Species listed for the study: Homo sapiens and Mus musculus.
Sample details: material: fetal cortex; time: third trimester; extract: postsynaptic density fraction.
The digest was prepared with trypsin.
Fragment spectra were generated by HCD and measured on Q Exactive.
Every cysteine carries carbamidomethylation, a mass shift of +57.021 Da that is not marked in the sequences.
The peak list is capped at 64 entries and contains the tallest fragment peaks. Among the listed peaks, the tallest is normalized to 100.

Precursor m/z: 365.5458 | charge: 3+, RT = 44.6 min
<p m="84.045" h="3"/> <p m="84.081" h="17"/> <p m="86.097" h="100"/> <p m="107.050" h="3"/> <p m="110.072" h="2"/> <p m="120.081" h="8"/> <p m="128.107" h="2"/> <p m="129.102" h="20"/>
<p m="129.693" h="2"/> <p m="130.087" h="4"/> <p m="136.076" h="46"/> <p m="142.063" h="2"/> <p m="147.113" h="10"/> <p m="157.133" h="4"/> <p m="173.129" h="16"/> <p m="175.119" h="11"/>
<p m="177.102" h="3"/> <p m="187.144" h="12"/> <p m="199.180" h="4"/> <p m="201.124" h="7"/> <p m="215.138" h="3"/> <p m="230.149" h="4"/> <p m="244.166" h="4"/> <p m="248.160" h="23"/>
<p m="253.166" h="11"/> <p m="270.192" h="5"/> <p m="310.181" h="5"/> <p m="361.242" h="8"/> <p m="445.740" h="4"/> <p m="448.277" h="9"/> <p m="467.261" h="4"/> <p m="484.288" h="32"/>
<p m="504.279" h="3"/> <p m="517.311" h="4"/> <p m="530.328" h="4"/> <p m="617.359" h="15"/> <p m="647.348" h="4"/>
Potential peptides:
1) IRVDYSITK - almost certain
Modifications: none
Elemental formula: C49H83N13O15
Precursor mass error: +2.2 ppm
Cleavages seen: 6 of 8
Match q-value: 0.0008
Neutral mass: 1093.616 Da
Peak assignments: 147.113 y(1), 248.160 y(2), 361.242 y(3), 448.277 y(4), 270.192 b(2), 484.288 b(4), 647.348 b(5), 129.102 y(1)-H2O, 130.087 y(1)-NH3, 230.149 y(2)-H2O, 253.166 b(2)-NH3, 467.261 b(4)-NH3, 173.129 internal SI-CO, 187.144 internal IT-CO, 201.124 internal SI, 215.138 internal IT, 84.081 imm K-NH3, 86.097 imm L/I, 136.076 imm Y